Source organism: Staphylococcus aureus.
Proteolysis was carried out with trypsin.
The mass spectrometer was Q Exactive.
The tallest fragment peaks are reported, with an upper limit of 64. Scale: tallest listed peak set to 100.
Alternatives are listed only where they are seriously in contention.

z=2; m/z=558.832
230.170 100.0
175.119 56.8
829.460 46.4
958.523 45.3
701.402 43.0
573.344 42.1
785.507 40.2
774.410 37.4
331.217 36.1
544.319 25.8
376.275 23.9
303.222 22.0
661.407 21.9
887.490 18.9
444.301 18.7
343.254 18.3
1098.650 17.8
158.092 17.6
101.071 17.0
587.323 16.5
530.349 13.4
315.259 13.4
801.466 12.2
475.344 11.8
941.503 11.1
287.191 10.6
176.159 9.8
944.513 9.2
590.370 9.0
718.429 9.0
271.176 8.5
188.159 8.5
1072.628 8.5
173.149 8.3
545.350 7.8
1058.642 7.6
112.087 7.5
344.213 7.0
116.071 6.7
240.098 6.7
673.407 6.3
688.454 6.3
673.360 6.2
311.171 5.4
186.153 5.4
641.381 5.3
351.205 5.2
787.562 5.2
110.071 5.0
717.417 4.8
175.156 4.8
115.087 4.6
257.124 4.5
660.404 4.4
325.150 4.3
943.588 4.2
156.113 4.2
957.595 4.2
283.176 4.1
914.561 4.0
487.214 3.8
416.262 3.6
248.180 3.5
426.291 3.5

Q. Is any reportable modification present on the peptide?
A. Yes, it has a TMT 6/10/11-plex tag on the N-terminus.

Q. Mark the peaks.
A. 175.12 [y_1+ +R]; 416.26 [y_3+ +QI]; 544.32 [y_4+ +Q]; 673.36 [y_5+ +E]; 774.41 [y_6+ +T]; 343.25 [b_1+ +[TMT6plex]-L]; 444.30 [b_2+ +T]; 573.34 [b_3+ +E]; 701.40 [b_4+ +Q]; 829.46 [b_5+ +Q]; 158.09 [y_1-NH3+]; 271.18 [y_2-NH3+]; 426.29 [b_2-H2O+]; 315.26 [a_1+]; 545.35 [a_3+]; 673.41 [a_4+]; 801.47 [a_5+]; 487.21 [TEQQ internal]; 101.07 [imm Q]; 112.09 [imm R-NH3]; 230.17 [cleaved tag]

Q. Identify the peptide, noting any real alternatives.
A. [TMT6plex]-LTEQQIR [99%]

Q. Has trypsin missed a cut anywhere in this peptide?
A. No missed cleavages.